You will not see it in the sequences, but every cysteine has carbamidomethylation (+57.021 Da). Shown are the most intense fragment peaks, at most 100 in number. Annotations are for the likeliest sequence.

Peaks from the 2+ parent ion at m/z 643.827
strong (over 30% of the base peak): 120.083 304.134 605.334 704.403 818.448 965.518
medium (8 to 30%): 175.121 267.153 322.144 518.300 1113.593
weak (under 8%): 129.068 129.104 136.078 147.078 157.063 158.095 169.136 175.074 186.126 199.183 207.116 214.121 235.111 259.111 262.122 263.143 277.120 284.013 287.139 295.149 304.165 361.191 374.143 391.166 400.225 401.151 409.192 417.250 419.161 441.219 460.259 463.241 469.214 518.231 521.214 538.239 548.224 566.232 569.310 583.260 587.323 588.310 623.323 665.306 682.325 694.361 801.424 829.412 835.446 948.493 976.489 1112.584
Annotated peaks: y1 +R = 175.121, y2 +E = 304.165, y3 +L = 417.250, y4 +T = 518.300, y5 +S = 605.334, y6 +V = 704.403, y7 +N = 818.448, y8 +F = 965.518, y9 +F = 1112.584, b2 +SS = 175.074, b3 +F = 322.144, b4 +F = 469.214, b5 +N = 583.260, b6 +V = 682.325, y1-17 = 158.095, y2-17 = 287.139, y3-17 = 400.225, y5-18 = 587.323, y5-17 = 588.310, y7-17 = 801.424, y8-17 = 948.493, b2-18 = 157.063, b3-18 = 304.134, b5-17 = 566.232, b6-17 = 665.306, a2 = 147.078, a4 = 441.219, int NV-28 = 186.126, int SF-28 = 207.116, int NV = 214.121, int SF = 235.111, int FN = 262.122, int FF-28 = 267.153, int FF = 295.149, int FNV = 361.191, int FFN = 409.192, F immonium = 120.083, y9 iso1 = 1113.593
Leading candidate: SSFFNVSTLER, 0.99
Modifications: none; Calculated mass: 1285.6303 Da; Share of listed intensity explained: 92%; Bond coverage: 9 of 10; Observed mass: 1285.639 Da; Order not shown by the fragments: none

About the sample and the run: The sample was prepared from Homo sapiens. MS/MS fragmentation: HCD.